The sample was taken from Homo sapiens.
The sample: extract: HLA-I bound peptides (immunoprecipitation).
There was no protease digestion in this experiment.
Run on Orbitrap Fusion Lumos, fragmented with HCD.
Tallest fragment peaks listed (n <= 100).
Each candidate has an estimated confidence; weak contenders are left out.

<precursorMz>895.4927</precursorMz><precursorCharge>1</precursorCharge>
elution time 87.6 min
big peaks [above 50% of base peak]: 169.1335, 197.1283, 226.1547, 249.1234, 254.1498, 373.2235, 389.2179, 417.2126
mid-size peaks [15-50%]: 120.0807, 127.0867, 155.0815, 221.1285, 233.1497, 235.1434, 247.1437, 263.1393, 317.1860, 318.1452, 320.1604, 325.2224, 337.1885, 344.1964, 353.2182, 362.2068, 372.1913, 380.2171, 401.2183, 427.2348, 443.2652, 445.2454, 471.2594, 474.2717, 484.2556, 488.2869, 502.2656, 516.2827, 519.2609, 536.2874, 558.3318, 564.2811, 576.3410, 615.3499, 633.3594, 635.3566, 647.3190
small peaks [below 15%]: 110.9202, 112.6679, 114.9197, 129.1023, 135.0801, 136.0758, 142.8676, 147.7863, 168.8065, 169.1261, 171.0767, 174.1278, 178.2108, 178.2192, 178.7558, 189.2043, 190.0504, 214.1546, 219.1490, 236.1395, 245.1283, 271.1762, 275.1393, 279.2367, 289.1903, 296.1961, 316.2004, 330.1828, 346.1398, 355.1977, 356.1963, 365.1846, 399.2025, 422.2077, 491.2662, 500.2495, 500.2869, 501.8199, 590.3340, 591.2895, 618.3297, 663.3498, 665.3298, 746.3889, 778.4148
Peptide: VYGPVFTL (0.95)
Molecular formula: C45H66N8O11; From protein: Cytochrome P450 2C9 (CYP2C9, P11712); Taxon: Homo sapiens; Observed mass: 894.485 Da
Fragment assignments:
233.1497 → y(2)
380.2171 → y(3)
576.3410 → y(5)
633.3594 → y(6)
263.1393 → b(2)
320.1604 → b(3)
417.2126 → b(4)
516.2827 → b(5)
663.3498 → b(6)
362.2068 → y(3)-H2O
558.3318 → y(5)-H2O
615.3499 → y(6)-H2O
778.4148 → y(7)-H2O
399.2025 → b(4)-H2O
746.3889 → b(7)-H2O
235.1434 → a(2)
389.2179 → a(4)
488.2869 → a(5)
635.3566 → a(6)
254.1498 → int(GPV)
318.1452 → int(YGP)
344.1964 → int(PVF)
401.2183 → int(GPVF)
445.2454 → int(PVFT)
120.0807 → imm. F
136.0758 → imm. Y